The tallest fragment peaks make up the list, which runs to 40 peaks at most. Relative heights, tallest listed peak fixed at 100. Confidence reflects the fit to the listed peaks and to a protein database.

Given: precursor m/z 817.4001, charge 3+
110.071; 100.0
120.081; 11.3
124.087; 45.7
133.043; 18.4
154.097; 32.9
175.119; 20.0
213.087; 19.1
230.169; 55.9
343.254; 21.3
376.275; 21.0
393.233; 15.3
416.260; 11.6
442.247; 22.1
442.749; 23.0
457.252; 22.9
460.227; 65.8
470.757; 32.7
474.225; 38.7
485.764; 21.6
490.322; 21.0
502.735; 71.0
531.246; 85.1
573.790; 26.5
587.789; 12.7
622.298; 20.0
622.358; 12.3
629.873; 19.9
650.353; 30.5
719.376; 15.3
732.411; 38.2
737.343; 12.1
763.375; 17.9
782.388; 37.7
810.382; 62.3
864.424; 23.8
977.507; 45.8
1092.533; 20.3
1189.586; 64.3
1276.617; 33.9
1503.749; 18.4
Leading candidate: (+229.16)-IFC(+57.02)C(+57.02)HGGLSPDLTSMEQIR
Posterior probability: 99%
Other possibilities: none
Precursor error: +1.2 ppm
Intensity explained: 69%
Cleavages seen: 15 of 18
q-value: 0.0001
Order not fixed by the main ion series: S14-E16, Q17-I18
Fragment annotation: 175.119 [y1] | 416.260 [y3] | 763.375 [y6] | 864.424 [y7] | 977.507 [y8] | 1092.533 [y9] | 1189.586 [y10] | 1276.617 [y11] | 1503.749 [y14] | 343.254 [b1] | 490.322 [b2] | 650.353 [b3] | 810.382 [b4] | 474.225 [b5 2+] | 502.735 [b6 2+] | 531.246 [b7 2+] | 587.789 [b8 2+] | 737.343 [b11 2+] | 622.298 [b9-H2O 2+] | 622.358 [a3] | 782.388 [a4] | 213.087 [internal PD] | 110.071 [H immonium] | 120.081 [F immonium] | 133.043 [C(cam) immonium] | 230.169 [cleaved tag]

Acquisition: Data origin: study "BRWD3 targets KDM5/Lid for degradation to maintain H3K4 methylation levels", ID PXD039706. The sample originates from Drosophila melanogaster. Experimental condition: material: embryos; time: 18-24 h after egg laying; extract: anti-HA immunoprecipitation; mixed conditions: BRWD3-HA IP and Oregon-R control IP, 3 replicates each. Enzyme: trypsin. Recorded with HCD fragmentation (instrument: Orbitrap Fusion).